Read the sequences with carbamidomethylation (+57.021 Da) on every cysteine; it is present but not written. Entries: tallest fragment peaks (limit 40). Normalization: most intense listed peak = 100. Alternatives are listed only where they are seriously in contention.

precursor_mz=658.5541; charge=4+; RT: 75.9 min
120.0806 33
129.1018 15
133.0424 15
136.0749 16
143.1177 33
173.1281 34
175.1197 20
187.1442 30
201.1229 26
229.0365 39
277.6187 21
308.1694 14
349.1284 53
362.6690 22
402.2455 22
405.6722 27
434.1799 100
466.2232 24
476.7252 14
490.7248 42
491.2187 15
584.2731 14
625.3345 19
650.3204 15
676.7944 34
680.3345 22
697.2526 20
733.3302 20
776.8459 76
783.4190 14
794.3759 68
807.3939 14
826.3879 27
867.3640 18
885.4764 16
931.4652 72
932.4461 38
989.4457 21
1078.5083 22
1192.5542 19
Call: GIHFCHDLVSLCNFHNYDNLR
Certainty: 0.99
PTMs: only the fixed ones; Calculated mass: 2630.1907 Da; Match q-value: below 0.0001; From protein: Glutaminase kidney isoform, mitochondrial (GLS, O94925); Organism: Homo sapiens; Measured neutral mass: 2630.187 Da; Stretches of unproven order: G1-H3, F4-D7, Y17-D18, N19-L20
Marked peaks: immonium F (120.0806), immonium C(cam) (133.0424), immonium Y (136.0749), a2 (143.1177), internal SL-28 (173.1281), y1 (175.1197), internal SL (201.1229), b3 (308.1694), y3 (402.2455), b7^2+ (434.1799), y7^2+ (466.2232), b8^2+ (490.7248), y10^2+ (676.7944), y5 (680.3345), y11^2+ (733.3302), y12^2+ (776.8459), y6 (794.3759), y13^2+ (826.3879), b7 (867.3640), y8 (1078.5083), y9 (1192.5542)

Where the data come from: Species of origin: Homo sapiens. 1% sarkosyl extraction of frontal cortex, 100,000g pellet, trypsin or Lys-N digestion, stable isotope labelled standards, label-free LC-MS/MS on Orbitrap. Sample conditions: material: frontal cortex; clinical group: Alzheimer's disease. The peptides result from digestion with trypsin. Tandem mass spectra were obtained on Orbitrap Eclipse by means of HCD fragmentation.